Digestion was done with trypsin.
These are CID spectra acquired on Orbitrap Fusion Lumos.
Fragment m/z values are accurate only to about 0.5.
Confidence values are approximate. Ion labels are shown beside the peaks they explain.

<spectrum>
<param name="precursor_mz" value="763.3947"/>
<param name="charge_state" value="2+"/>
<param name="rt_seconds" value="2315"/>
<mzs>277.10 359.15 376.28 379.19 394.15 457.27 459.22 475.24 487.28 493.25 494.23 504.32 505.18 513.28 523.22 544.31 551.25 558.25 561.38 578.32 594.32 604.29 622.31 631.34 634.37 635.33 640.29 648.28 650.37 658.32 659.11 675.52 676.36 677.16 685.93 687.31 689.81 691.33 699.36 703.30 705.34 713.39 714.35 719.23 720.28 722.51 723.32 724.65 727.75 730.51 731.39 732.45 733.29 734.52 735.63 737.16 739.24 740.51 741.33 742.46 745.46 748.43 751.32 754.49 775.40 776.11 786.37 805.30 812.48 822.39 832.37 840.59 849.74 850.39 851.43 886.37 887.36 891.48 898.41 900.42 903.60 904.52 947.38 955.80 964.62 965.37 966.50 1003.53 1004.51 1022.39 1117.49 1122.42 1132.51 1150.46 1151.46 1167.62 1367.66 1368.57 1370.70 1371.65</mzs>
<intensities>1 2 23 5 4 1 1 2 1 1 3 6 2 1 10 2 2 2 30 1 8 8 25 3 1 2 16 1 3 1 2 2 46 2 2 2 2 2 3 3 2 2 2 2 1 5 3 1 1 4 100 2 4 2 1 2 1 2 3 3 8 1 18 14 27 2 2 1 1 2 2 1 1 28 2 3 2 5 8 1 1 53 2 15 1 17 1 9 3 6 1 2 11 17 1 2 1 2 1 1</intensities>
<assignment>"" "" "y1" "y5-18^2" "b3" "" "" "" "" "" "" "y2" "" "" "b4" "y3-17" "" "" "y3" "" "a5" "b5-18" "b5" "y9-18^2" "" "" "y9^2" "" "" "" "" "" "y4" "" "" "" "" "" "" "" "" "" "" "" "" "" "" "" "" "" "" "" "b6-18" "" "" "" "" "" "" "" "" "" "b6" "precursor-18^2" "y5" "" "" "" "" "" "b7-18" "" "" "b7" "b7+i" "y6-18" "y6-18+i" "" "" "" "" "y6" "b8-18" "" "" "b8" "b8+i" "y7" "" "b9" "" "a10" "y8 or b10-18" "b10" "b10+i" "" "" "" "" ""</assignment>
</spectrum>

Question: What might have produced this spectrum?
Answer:
- FVM(ox)EVEVDGQK(tmt) (0.99)